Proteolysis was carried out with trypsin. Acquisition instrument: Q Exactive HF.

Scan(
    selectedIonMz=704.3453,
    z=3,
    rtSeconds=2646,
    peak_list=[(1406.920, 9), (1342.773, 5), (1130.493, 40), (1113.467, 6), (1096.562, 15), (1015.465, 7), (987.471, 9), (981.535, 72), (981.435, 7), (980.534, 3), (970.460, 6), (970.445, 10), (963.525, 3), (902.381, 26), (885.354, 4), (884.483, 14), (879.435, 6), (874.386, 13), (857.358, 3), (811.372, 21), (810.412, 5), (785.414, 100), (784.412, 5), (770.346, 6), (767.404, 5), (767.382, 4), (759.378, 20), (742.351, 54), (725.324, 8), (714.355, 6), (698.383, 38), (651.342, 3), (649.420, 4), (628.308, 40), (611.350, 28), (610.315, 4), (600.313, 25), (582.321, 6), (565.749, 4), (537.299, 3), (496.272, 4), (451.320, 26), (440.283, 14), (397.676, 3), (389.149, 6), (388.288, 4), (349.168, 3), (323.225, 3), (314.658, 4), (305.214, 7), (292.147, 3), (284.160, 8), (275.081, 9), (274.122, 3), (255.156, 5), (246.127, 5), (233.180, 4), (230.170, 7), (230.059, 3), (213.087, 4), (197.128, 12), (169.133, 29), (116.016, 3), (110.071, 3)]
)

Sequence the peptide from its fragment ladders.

The precursor at m/z 704.3453, charge 3+, has a neutral mass of 2110.014 Da.

y ions in order from the C-terminus, measured from water plus a proton (19.018):
y1 451.320: +432.302 = K(+304.21)
y2 611.350: +160.030 = C(+57.02)
y3 698.383: +87.033 = S
y4 785.414: +87.031 = S
y5 884.483: +99.069 = V
y6 981.535: +97.052 = P
y7 1096.562: +115.027 = D
Gap between the last y ion and the whole peptide (MH+): 1014.46 = a gap, left open

For the b series, read from the N-terminus and start from a proton (1.007):
b2 628.308: +627.301 = a gap that fits C(+57.02) + Y, after taking off the terminal +304.21 (order open)
b3 742.351: +114.043 = N
b4 902.381: +160.030 = C(+57.02)
b5 1015.465: +113.084 = L/I
b6 1130.493: +115.028 = D

Together the steps give [627.301 Da]NC[+57.0215]LDPVSSC[+57.0215]K[+304.2071], with each open stretch written as its mass. I and L are not distinguished.

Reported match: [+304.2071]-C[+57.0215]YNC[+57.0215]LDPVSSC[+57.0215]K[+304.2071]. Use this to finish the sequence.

Gap 627.301 -> [+304.2071]-C[+57.0215]Y (627.301)
Its calculated mass is 2110.014 Da, and the precursor gives 2110.014.

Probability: 99%
Fragment matches:
* 169.133 = internal-PV-CO
* 197.128 = internal-PV
* 213.087 = internal-DP
* 246.127 = internal-C[+57.0215]L-CO
* 274.122 = internal-C[+57.0215]L
* 275.081 = internal-NC[+57.0215]
* 284.160 = internal-PVS
* 305.214 = intact tag
* 389.149 = internal-C[+57.0215]LD
* 451.320 = y1
* 600.313 = a2
* 611.350 = y2
* 628.308 = b2
* 698.383 = y3
* 714.355 = a3
* 725.324 = b3-NH3
* 742.351 = b3
* 767.404 = y4-H2O
* 785.414 = y4
* 874.386 = a4
* 884.483 = y5
* 885.354 = b4-NH3
* 902.381 = b4
* 963.525 = y6-H2O
* 981.535 = y6
* 987.471 = a5
* 1015.465 = b5
* 1096.562 = y7
* 1113.467 = b6-NH3
* 1130.493 = b6